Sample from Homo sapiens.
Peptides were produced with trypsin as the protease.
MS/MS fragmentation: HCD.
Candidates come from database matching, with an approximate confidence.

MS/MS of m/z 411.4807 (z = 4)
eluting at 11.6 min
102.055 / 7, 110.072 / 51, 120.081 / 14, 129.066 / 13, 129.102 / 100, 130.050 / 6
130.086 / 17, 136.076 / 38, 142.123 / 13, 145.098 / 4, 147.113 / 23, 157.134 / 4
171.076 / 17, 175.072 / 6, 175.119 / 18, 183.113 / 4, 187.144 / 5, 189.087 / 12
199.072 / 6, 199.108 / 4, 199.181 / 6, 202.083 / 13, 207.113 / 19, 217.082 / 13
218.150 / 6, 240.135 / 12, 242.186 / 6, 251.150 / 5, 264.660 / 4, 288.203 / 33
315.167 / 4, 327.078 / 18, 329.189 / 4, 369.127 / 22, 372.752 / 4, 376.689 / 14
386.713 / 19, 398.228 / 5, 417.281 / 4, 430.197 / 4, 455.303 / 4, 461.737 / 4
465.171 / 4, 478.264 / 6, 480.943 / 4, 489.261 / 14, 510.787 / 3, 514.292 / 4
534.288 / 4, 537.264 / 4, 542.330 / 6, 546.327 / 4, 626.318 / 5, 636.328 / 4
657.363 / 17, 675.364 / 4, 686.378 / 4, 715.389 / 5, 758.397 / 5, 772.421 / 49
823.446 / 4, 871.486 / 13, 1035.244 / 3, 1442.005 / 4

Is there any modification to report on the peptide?
No, there is none to report.

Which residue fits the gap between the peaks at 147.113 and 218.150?
Taking the difference yields 71.037, in agreement with alanine (A), residue mass 71.037.

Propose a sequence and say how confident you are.
LTDSNLKVPEEKAAK [99%]

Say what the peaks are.
147.113 y1 +K
218.150 y2 +A
145.098 y3^2+ +A
417.281 y4 +K
546.327 y5 +E
675.364 y6 +E
329.189 y12^4+
772.421 b7
386.713 b7^2+
871.486 b8 +V
129.102 y1-H2O
130.086 y1-NH3
264.660 y5-H2O^2+
626.318 b6-H2O
187.144 a2
315.167 int SNL
102.055 imm(E)